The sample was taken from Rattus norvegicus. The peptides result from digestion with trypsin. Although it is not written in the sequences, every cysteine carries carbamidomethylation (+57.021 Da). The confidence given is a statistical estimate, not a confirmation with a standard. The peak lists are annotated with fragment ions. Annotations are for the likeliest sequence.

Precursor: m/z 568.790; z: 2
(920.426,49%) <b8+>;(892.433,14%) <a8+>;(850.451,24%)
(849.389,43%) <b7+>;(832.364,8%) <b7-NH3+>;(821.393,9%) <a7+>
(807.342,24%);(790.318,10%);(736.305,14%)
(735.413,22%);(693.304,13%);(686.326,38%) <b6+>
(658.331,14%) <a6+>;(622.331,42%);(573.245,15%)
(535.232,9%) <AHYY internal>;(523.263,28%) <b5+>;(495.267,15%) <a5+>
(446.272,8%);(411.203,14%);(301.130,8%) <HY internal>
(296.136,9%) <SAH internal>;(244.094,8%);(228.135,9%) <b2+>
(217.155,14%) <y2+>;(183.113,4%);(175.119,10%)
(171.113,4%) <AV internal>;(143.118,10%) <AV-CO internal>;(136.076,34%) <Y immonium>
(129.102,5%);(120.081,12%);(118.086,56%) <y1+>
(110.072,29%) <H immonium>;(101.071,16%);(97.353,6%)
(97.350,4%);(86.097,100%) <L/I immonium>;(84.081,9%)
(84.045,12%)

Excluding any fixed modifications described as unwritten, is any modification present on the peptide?
No, nothing to report.

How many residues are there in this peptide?
A total of 10 residues.

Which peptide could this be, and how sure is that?
1) INSAHYYAVV: 0.99